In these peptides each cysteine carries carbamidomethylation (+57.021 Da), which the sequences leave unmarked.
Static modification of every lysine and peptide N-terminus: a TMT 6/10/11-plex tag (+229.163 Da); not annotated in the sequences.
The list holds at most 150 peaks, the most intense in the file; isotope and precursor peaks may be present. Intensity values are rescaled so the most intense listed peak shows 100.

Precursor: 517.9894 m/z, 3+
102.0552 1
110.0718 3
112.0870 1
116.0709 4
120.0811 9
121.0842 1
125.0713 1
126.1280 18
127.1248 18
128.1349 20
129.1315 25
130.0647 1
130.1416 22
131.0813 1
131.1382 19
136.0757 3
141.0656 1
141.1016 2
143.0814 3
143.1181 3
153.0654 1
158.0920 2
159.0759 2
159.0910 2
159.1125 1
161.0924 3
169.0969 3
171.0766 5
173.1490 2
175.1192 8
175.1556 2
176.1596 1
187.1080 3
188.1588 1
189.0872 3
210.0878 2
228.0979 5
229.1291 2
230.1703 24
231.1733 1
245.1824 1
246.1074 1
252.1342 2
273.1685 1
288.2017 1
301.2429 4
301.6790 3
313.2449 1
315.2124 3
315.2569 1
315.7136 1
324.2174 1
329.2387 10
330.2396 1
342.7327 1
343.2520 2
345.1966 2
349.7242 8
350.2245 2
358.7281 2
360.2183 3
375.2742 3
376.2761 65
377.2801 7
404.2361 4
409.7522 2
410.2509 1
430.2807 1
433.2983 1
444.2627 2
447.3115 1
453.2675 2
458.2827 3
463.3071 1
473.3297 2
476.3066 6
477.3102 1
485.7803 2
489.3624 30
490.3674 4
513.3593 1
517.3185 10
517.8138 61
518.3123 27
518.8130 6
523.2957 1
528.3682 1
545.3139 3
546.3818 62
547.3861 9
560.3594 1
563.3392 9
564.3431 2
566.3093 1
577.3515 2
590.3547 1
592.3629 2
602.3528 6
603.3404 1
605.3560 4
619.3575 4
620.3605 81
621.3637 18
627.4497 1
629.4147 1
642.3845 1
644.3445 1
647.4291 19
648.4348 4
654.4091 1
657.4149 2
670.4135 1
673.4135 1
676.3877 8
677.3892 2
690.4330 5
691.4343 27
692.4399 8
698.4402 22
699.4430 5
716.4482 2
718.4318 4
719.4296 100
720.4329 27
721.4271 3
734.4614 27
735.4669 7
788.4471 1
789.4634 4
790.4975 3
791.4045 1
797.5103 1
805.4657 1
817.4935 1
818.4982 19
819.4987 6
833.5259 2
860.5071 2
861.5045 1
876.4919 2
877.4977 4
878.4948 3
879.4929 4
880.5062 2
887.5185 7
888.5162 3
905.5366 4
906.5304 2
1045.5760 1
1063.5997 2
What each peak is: 120.08: immonium F, 121.08: immonium F isotope, 126.13: tag reporter, 127.12: tag reporter, 128.13: tag reporter, 129.13: tag reporter, 130.14: tag reporter, 131.08: internal TG-CO, 131.14: tag reporter, 141.07: internal TG-H2O, 159.08: internal TG, 159.11: internal VS-CO, 161.09: internal ST-CO, 169.10: internal VS-H2O, 171.08: internal ST-H2O, 187.11: internal VS, 189.09: internal ST, 228.10: internal STG-H2O, 230.17: intact tag, 231.17: intact tag isotope, 245.18: y2++, 246.11: internal STG, 301.24: a1, 315.21: y4-H2O++, 315.71: y4-H2O++ isotope, 324.22: y4++, 329.24: b1, 330.24: b1 isotope, 358.73: y5-H2O++, 376.28: y1, 377.28: y1 isotope, 476.31: b2, 477.31: b2 isotope, 489.36: y2, 490.37: y2 isotope, 528.37: y3-H2O, 546.38: y3, 547.39: y3 isotope, 563.34: b3, 564.34: b3 isotope, 592.36: a4, 602.35: b4-H2O, 620.36: b4, 621.36: b4 isotope, 629.41: y4-H2O, 647.43: y4, 648.43: y4 isotope, 691.43: a5, 692.44: a5 isotope, 716.45: y5-H2O, 719.43: b5, 720.43: b5 isotope, 734.46: y5, 735.47: y5 isotope, 790.50: a6, 818.50: b6, 819.50: b6 isotope, 833.53: y6, 887.52: b7-H2O, 888.52: b7-H2O isotope, 905.54: b7, 1063.60: b9
Proposed peptide: VFSGVVSTGLK
Estimated confidence: secure, 99%
Next best: n/a
Modified residues: only the fixed ones
Formula: C66[13C]8H124N14[15N]2O19
Calculated monoisotopic mass: 1550.9438 Da
Protein: Elongation factor 2 (Eef2, P58252)
Position in protein: 416-426
Species: Mus musculus

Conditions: Organism(s): Mus musculus. Conditions of this sample: material: bone marrow myeloid progenitor cells (Lineage- Sca1- Kit+); genotypes mixed: control (Elp3 floxed) and Elp3-deficient (Elp3 floxed vav-iCre), 3 each. The sample was digested using trypsin. Analysis was carried out on Q Exactive.